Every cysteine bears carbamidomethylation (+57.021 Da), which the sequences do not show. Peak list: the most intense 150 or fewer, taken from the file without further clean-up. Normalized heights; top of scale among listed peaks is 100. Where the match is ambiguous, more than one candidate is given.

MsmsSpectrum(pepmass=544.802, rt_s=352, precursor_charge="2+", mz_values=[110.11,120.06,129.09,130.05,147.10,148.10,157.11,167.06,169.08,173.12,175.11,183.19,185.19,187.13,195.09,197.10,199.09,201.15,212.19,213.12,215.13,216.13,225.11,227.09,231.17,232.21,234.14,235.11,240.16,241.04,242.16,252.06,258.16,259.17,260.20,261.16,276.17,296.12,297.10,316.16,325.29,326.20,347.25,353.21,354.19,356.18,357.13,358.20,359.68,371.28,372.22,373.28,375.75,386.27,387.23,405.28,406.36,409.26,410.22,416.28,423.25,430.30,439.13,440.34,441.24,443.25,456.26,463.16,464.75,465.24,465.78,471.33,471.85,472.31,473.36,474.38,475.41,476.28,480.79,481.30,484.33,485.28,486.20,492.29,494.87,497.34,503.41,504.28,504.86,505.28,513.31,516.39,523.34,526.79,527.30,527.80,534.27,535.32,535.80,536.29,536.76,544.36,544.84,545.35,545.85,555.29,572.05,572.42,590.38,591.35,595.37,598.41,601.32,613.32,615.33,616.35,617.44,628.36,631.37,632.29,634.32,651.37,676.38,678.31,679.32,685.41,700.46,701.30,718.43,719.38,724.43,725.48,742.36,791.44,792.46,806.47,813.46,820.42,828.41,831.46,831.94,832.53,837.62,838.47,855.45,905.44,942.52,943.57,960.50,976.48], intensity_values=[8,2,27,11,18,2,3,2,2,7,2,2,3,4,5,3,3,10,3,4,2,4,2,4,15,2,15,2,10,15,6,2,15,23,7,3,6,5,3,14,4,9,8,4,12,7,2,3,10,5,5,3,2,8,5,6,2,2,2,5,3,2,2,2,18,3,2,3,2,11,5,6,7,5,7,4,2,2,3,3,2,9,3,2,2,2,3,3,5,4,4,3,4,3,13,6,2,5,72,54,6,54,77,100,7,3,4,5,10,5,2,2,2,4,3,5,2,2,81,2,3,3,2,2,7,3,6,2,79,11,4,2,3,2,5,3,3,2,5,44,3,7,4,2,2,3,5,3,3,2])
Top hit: EQIKNELSK (98%)
Calculated mass: 1087.5873 Da; Explained intensity: 29%; Bond coverage: 7 of 8; Protein match: UspA domain-containing protein (Nmar_1300, A9A2F7); Protein positions: 29-37; Protein's organism: Nitrosopumilus maritimus; Observed mass: 1087.589 Da
Peak assignments:
y1 147.10
y2 234.14
y3 347.25
y4 476.28
y5 590.38
y6 718.43
y6^2 359.68
y7 831.46
b2 258.16
b3 371.28
b5 613.32
b6 742.36
b7 855.45
y1-H2O 129.09
y2-H2O 216.13
y7-H2O 813.46
b2-H2O 240.16
b2-NH3 241.04
b3-H2O 353.21
b3-NH3 354.19
b4-H2O 481.30
prec-H2O^2 535.80
y6+i 719.38

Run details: The sample was taken from Nitrosopumilus maritimus SCM1. Conditions of this sample: strain: SCM1; material: whole cells; medium: trace metal clean medium with 1 mM ammonia. Enzyme: trypsin. Mass spectrometer used: Orbitrap Fusion. MS2 resolution: low (0.5 m/z tolerance).